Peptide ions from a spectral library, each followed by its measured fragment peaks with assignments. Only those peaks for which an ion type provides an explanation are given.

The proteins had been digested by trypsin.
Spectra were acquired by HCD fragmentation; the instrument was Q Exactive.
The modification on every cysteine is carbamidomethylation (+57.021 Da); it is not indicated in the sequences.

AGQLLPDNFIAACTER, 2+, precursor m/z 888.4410
101.071 13 a2
120.081 4 immonium F
129.066 4 b2
175.119 5 y1
183.149 2 int(LP-CO)
185.128 3 int(IA)
186.087 4 int(GQ)
199.181 3 int(LL-CO)
211.144 2 int(LP)
227.176 5 int(LL)
242.150 3 int(QL)
257.125 42 b3
299.172 4 int(GQL)
342.215 8 a4
353.183 3 b4-NH3
355.235 3 int(QLL)
370.210 30 b4
455.298 9 a5
466.267 4 b5-NH3
474.200 3 int(PDNF)
483.295 9 b5
565.241 2 y4
587.283 3 int(PDNFI)
636.276 5 y5
647.302 5 y11++
703.841 3 y12++
704.342 3 y12++ isotope
707.314 9 y6
820.400 7 y7
967.459 3 y8
1081.509 9 y9
1196.546 4 y10
1293.594 100 y11
1406.669 7 y12
1407.677 7 y12 isotope
Conf.: 0.99

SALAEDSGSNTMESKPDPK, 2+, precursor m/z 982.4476
129.103 9 y1-H2O
131.082 2 a2
147.113 6 y1
159.077 7 b2
185.129 4 int(AL)
226.155 9 y2-H2O
227.139 4 y2-NH3
244.166 100 y2
272.161 24 b3
315.204 2 a4
343.197 15 b4
429.202 2 int(LAED)
454.233 2 b5-H2O
456.246 13 y4
472.242 2 b5
584.340 2 y5
587.267 3 b6
671.372 6 y6
800.409 3 y7
811.351 4 y15++
846.874 5 y16++
903.397 4 y17++
931.454 3 y8
973.454 2 prec-H2O++
973.948 4 prec-NH3++
1032.493 3 y9
1146.537 5 y10
1233.574 5 y11
1290.593 8 y12
1293.526 2 b13
1377.637 9 y13
1475.639 1 y14-NH3
1492.665 12 y14
1604.654 1 y15-NH3
1621.711 8 y15
1692.712 3 y16
1693.714 4 y16 isotope
1702.698 1 b17-H2O
1703.728 3 b17-NH3
1720.740 30 b17
Conf.: 0.99

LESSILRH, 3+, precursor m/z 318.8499
102.055 22 immonium E
110.072 55 immonium H
156.077 10 y1
156.593 8 y2++
213.135 17 y3++
215.139 20 a2
243.134 5 b2
269.676 18 y4++
295.151 16 y2-NH3
312.180 100 y2
313.190 21 y5++
425.263 72 y3
538.347 41 y4
625.381 43 y5
Conf.: 0.90